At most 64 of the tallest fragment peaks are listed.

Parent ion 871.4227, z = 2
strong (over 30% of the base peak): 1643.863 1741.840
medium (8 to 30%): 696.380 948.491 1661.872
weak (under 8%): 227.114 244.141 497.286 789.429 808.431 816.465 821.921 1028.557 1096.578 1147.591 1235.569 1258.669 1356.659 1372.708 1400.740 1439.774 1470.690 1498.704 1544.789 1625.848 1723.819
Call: SRPGVPVEGS(ph)PGRNPGV - probable
Modifications: phosphorylation on S10 | Chemical formula: C70H117N24O26P | Calculated mass: 1740.8308 Da | Mass error: -0.0 ppm | Explained intensity: 38% | Protein: Metal transporter CNNM3 (CNNM3, Q8NE01) | Position in protein: 691-707 | Protein's organism: Homo sapiens | Specificity: one end was not made by the enzyme | Order not shown by the fragments: S1-R2, P3-V5, P6-S10, P11-R13, P15-V17
Peak identities:
* 227.11 = b2-NH3+
* 244.14 = b2+
* 497.29 = b5+
* 696.38 = y7+
* 948.49 = b10-H3PO4+
* 1147.59 = y12-H3PO4+
* 1258.67 = b13-H3PO4+
* 1356.66 = b13+
* 1372.71 = b14-H3PO4+
* 1400.74 = y15-H3PO4+
* 1470.69 = b14+
* 1498.70 = y15+
* 1741.84 = p+

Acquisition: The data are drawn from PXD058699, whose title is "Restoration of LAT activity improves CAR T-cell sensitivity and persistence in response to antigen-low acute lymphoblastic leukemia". organism=Homo sapiens. Proteolysis was carried out with trypsin. These spectra were measured on Q Exactive HF-X. Processing: isotope clusters collapsed and converted to charge 1; other peaks left as measured.